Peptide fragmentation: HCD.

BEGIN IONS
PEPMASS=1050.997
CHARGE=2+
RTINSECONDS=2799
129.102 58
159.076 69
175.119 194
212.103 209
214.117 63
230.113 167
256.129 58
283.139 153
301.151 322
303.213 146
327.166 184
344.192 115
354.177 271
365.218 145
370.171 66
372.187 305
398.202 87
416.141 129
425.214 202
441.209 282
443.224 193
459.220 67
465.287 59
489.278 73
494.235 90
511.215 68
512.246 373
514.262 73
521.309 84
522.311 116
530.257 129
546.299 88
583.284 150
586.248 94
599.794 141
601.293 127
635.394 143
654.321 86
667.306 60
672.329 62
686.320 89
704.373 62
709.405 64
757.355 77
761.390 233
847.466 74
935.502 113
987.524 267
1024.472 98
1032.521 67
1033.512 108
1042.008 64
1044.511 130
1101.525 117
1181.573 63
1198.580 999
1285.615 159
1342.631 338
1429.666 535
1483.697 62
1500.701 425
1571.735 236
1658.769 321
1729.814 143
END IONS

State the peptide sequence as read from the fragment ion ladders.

The neutral mass of the precursor (m/z 1050.997, 2+) is 2099.979 Da.

Here is the y series, read from the C-terminus and starting from water plus a proton (19.018):
y1 175.119: +156.101 = R
y2 303.213: +128.094 = K
y? 489.278: +186.065 = maybe W, or A + D, or E + G; order not shown
y? 546.299: +57.021 = G
y? 704.373: +158.074 = maybe A + S, or G + T; order not shown
y? 761.390: +57.017 = G
y? 1044.511: +283.121 = maybe P + W; order not shown
y? 1101.525: +57.014 = G
y? 1198.580: +97.055 = P
y? 1285.615: +87.035 = S
y? 1342.631: +57.016 = G
y? 1429.666: +87.035 = S
y? 1500.701: +71.035 = A
y? 1571.735: +71.034 = A
y? 1658.769: +87.034 = S
y? 1729.814: +71.045 = A
The whole peptide (MH+) lies 371.17 above the last y ion, matching a gap (residues unknown)

b series, read from the N-terminus, beginning at a proton (1.007):
b2 159.076: +158.069 = maybe A + S, or G + T; order not shown
b3 230.113: +71.037 = A
b4 301.151: +71.038 = A
b5 372.187: +71.036 = A
b6 443.224: +71.037 = A
b7 530.257: +87.033 = S
b8 601.293: +71.036 = A
b9 672.329: +71.036 = A

Partial sequence: {158.069}AAAASAASGSPG{283.121}G{158.074}G{186.065}KR.

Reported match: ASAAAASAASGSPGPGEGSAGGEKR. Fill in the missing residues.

AS accounts for the 158.069 gap (calc. 158.069).
PGE accounts for the 283.121 gap (calc. 283.117).
SA accounts for the 158.074 gap (calc. 158.069).
GE accounts for the 186.065 gap (calc. 186.064).
The whole peptide comes to 2099.983 Da, against 2099.979 measured.

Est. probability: 99%
Fragment annotation: 159.076 is b2, 175.119 is y1, 212.103 is b3-H2O, 214.117 is int. AAA, 230.113 is b3, 283.139 is b4-H2O, 301.151 is b4, 303.213 is y2, 344.192 is a5, 354.177 is b5-H2O, 372.187 is b5, 425.214 is b6-H2O, 443.224 is b6, 489.278 is y4, 512.246 is b7-H2O, 530.257 is b7, 546.299 is y5, 583.284 is b8-H2O, 599.794 is y13++, 601.293 is b8, 654.321 is b9-H2O, 672.329 is b9, 704.373 is y7, 761.390 is y8, 1044.511 is y11, 1101.525 is y12, 1198.580 is y13, 1285.615 is y14, 1342.631 is y15, 1429.666 is y16, 1500.701 is y17, 1571.735 is y18, 1658.769 is y19, 1729.814 is y20